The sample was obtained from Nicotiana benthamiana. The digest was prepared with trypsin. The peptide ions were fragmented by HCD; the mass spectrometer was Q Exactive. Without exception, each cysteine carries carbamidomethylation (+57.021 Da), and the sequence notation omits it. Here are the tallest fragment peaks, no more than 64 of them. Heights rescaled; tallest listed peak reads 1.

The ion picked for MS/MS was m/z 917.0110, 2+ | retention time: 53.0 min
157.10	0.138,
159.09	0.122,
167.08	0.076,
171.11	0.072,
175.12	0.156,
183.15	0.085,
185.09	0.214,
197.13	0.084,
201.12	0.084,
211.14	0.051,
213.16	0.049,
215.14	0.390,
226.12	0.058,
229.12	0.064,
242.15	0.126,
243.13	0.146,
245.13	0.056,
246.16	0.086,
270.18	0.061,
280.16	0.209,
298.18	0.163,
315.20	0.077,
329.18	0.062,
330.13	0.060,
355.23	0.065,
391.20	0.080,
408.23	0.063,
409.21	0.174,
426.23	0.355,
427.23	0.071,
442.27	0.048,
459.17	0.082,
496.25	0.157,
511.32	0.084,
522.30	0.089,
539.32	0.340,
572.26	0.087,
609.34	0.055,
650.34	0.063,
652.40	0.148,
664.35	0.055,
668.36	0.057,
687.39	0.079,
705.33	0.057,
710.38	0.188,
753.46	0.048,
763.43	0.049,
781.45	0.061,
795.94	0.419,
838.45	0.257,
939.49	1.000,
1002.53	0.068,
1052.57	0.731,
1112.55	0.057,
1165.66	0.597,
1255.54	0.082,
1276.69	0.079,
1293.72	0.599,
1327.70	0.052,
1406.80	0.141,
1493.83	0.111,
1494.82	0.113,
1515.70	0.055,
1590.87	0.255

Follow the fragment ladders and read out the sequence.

The precursor appears at m/z 917.0110 with charge 2+; its neutral mass is 1832.007 Da.

y series, read from the C-terminus, starting from water plus a proton (19.018):
y1 175.12: +156.10 = R
y2 246.16: +71.04 = A
y3 409.21: +163.05 = Y
y4 496.25: +87.04 = S
y5 609.34: +113.09 = L/I
y6 710.38: +101.04 = T
y7 838.45: +128.07 = Q
y8 939.49: +101.04 = T
y9 1052.57: +113.08 = L/I
y10 1165.66: +113.09 = L/I
y11 1293.72: +128.06 = Q
y12 1406.80: +113.08 = L/I
y13 1493.83: +87.03 = S
y14 1590.87: +97.04 = P
From the final y ion to the full peptide (MH+): 242.14 = tentatively E + L/I, or K + N, order unknown

b ions: N-terminus first, starting mass one proton (1.007):
b2 243.13: +242.12 = tentatively E + L/I, or K + N, order unknown
b 668.36: +425.23 = an open gap
b 781.45: +113.09 = L/I

So far the sequence reads [242.12 Da]PSLQLLTQTLSYAR, with masses in place of the unread parts. I and L are not distinguished.

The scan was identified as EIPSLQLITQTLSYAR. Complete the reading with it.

- EI: calculated 242.127, observed 242.12
The whole peptide comes to 1832.004 Da, against 1832.007 measured.

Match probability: 99%
Annotation:
157.10 int(PS-CO)
167.08 int(PS-H2O)
175.12 y1
183.15 int(IP-CO)
185.09 int(PS)
201.12 int(SL)
211.14 int(IP)
215.14 a2
242.15 int(LQ)
243.13 b2
246.16 y2
280.16 int(IPS-H2O)
298.18 int(IPS)
329.18 int(SLQ)
355.23 int(LQL)
409.21 y3
426.23 int(PSLQ)
496.25 y4
522.30 b5-H2O
539.32 int(PSLQL)
609.34 y5
650.34 b6-H2O
652.40 int(PSLQLI)
668.36 b6
710.38 y6
763.43 b7-H2O
781.45 b7
795.94 y14²⁺
838.45 y7
939.49 y8
1052.57 y9
1165.66 y10
1276.69 y11-NH3
1293.72 y11
1406.80 y12
1493.83 y13
1494.82 y13 M+1
1590.87 y14